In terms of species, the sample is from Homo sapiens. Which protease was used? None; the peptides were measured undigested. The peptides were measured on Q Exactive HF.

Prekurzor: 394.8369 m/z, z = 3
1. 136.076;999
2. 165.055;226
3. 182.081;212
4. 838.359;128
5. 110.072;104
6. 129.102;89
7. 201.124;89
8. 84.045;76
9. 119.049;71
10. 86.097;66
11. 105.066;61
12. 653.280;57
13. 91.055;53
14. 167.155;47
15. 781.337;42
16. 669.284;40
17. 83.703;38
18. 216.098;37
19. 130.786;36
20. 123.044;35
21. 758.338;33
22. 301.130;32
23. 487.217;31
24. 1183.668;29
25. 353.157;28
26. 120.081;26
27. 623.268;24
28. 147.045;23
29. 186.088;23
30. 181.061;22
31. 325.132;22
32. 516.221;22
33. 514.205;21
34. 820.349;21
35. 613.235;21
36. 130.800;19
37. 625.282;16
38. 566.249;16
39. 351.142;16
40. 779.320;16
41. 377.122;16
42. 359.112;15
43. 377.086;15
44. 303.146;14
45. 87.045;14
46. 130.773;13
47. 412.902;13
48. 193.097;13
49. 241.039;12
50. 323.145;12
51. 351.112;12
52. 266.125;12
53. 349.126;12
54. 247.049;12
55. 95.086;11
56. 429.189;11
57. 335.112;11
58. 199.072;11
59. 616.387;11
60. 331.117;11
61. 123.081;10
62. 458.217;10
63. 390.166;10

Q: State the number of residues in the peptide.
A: Length: 9 residues.

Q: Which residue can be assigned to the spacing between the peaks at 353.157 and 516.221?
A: Peak-to-peak difference 163.064; matches tyrosine (Y), residue mass 163.063.

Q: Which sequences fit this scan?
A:
1) SQHYHQGYY (confident)

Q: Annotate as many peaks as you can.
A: 136.08 (immonium Y), 182.08 (y1+), 838.36 (b7+), 110.07 (immonium H), 84.05 (immonium Q-NH3), 653.28 (b5+), 781.34 (b6+), 216.10 (b2+), 301.13 (int HY), 353.16 (b3+), 186.09 (int QG), 516.22 (b4+), 820.35 (b7-H2O+), 625.28 (a5+), 566.25 (int QHYH), 323.15 (int HQG), 266.13 (int QH), 429.19 (int QHY), 199.07 (b2-NH3+)

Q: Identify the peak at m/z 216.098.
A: The peak at m/z 216.098 comes from b2+, that is, the first 2 residues (SQ), charge 1+.

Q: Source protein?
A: Heterogeneous nuclear ribonucleoprotein U (HNRNPU, Q00839), residues 817 to 825.

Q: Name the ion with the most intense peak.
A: Ion immonium Y is the peak at m/z 136.076: the immonium ion of tyrosine.